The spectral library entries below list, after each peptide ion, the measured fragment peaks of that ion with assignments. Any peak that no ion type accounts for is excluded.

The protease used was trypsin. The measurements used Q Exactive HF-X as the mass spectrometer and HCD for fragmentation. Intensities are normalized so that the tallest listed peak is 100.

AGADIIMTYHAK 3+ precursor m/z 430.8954
(101.0728 33) (a2),
(104.0547 40) (Imm-M),
(110.0732 28) (Imm-H),
(129.0678 67) (b2),
(129.1044 33) (y1-H2O),
(130.0883 22) (y1-NH3),
(147.1151 40) (y1),
(201.1266 71) (y2-NH3),
(244.0963 84) (int. GAD),
(315.1345 42) (b4),
(355.2138 46) (y3),
(357.1830 26) (int. GADI),
(400.2235 31) (a5),
(402.1822 26) (int. TYH),
(428.2201 26) (b5),
(518.2785 24) (y4),
(619.3284 66) (y5),
(750.3710 100) (y6),
(863.4570 51) (y7)
Probability: 99%

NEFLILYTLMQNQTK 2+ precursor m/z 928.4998
(120.0829 28) (Imm-F),
(136.0775 11) (Imm-Y),
(147.1146 8) (y1),
(215.1419 8) (int. TL),
(216.1010 10) (a2),
(226.0853 6) (b2-H2O),
(244.0963 44) (b2),
(261.1636 8) (int. FL),
(363.1701 8) (a3),
(374.2475 7) (int. FLI),
(391.1665 100) (b3),
(487.2254 11) (b4-NH3),
(490.2681 23) (y4),
(504.2533 55) (b4),
(600.3115 10) (b5-NH3),
(601.3052 6) (y5-NH3),
(617.3344 26) (b5),
(618.3287 17) (y5),
(730.4167 9) (b6),
(749.3705 29) (y6),
(862.4538 18) (y7),
(963.5028 31) (y8),
(1109.5393 7) (y9-NH3),
(1126.5729 51) (y9),
(1221.6404 6) (b10-NH3),
(1239.6549 49) (y10),
(1352.7415 24) (y11)
Probability: 99%